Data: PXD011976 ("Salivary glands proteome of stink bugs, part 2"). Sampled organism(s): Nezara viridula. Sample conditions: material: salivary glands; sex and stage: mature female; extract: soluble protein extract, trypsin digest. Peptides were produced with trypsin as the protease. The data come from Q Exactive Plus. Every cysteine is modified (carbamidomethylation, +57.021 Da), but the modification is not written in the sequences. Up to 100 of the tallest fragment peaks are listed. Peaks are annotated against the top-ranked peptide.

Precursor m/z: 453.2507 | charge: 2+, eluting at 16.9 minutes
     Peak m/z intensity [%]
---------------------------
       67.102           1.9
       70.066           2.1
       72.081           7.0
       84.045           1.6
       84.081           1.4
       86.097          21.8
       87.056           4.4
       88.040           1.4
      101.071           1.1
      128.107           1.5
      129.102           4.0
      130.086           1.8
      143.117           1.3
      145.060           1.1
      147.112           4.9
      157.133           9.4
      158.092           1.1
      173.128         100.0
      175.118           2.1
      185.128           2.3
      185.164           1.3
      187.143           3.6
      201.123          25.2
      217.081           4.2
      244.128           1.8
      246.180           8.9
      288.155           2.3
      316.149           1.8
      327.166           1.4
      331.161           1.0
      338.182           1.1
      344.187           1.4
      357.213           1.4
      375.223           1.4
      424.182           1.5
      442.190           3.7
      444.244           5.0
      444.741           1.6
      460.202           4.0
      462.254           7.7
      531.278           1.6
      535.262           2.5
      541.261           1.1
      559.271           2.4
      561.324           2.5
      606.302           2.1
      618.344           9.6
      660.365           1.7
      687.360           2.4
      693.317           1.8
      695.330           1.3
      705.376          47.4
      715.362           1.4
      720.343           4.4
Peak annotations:
147.112: y1 +K
246.180: y2 +V
375.223: y3 +E
462.254: y4 +S
561.324: y5 +V
618.344: y6 +G
705.376: y7 +S
201.123: b2 +SL
288.155: b3 +S
444.244: b5 +GV
531.278: b6 +S
129.102: y1-18
130.086: y1-17
357.213: y3-18
687.360: y7-18
344.187: y7-18(2+)
327.166: b4-18
173.128: a2
444.741: precursor-17(2+)
145.060: internal SG
217.081: internal SE
244.128: internal SGV
316.149: internal VSE
331.161: internal SGVS
72.081: Imm-V
84.045: Imm-E-18
84.081: Imm-K-17
86.097: Imm-L/I
Peptide: SLSGVSEVK - confident, 99%
Modifications: none | Explained intensity: 81% | Bonds covered: 7 of 8 | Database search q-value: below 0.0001 | Taxon: Nezara viridula | Order not shown by the fragments: S1-L2